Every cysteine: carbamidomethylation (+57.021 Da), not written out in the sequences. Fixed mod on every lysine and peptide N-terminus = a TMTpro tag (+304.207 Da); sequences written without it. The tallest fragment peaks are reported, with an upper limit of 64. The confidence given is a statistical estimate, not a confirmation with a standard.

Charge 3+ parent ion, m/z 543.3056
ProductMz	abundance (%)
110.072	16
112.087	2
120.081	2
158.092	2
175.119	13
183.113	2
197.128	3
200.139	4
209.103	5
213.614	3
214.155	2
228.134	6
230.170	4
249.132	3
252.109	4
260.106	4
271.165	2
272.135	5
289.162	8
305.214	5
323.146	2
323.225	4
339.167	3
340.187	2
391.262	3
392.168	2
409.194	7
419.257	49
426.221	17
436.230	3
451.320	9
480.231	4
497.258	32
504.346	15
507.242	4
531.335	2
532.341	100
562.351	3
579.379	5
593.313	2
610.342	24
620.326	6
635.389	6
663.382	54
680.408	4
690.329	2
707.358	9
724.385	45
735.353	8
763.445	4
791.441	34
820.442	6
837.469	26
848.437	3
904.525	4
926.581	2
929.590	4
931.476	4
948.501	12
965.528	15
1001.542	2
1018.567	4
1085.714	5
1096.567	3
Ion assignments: {"y(1) +R": 175.119, "y(2) +N": 289.162, "y(3) +H": 426.221, "y(3)^2": 213.614, "y(4) +A": 497.258, "y(4)^2": 249.132, "y(5) +L": 610.342, "y(6) +N": 724.385, "y(7) +L": 837.469, "y(8) +Q": 965.528, "y(9) +M": 1096.567, "b(1) +N": 419.257, "b(2) +L": 532.341, "b(3) +M": 663.382, "b(4) +Q": 791.441, "b(5) +L": 904.525, "b(6) +N": 1018.567, "y(1)-NH3": 158.092, "y(2)-NH3": 272.135, "y(3)-NH3": 409.194, "y(4)-NH3": 480.231, "y(5)-NH3": 593.313, "y(6)-NH3": 707.358, "y(7)-NH3": 820.442, "y(8)-NH3": 948.501, "b(6)-NH3": 1001.542, "a(1)": 391.262, "a(2)": 504.346, "a(3)": 635.389, "a(4)": 763.445, "internal LN-CO": 200.139, "internal AH": 209.103, "internal LN": 228.134, "internal HN": 252.109, "internal MQ": 260.106, "internal AHN": 323.146, "internal NLAH": 436.230, "immonium H": 110.072, "immonium R-NH3": 112.087, "cleaved tag": 305.214}
ID: NLMQLNLAHNR
Est. probability: 99%
PTMs: only the fixed ones
Mass error: +0.1 ppm
Explained intensity: 87%
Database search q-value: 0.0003
Neutral mass: 1626.895 Da
Residues the ladder does not order: none

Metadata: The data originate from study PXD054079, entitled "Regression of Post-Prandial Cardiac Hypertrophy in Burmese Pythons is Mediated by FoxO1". Species: Python bivittatus. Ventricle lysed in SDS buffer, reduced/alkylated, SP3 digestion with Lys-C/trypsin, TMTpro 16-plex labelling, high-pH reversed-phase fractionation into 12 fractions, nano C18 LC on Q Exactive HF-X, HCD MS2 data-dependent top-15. Sample details: material: heart ventricle tissue; mixed: pooled feeding timepoints (TMT multiplex). The proteins had been digested by trypsin. The instrument used was Q Exactive HF-X. Where isotope peaks gave a fragment's charge, it was converted to its singly charged m/z.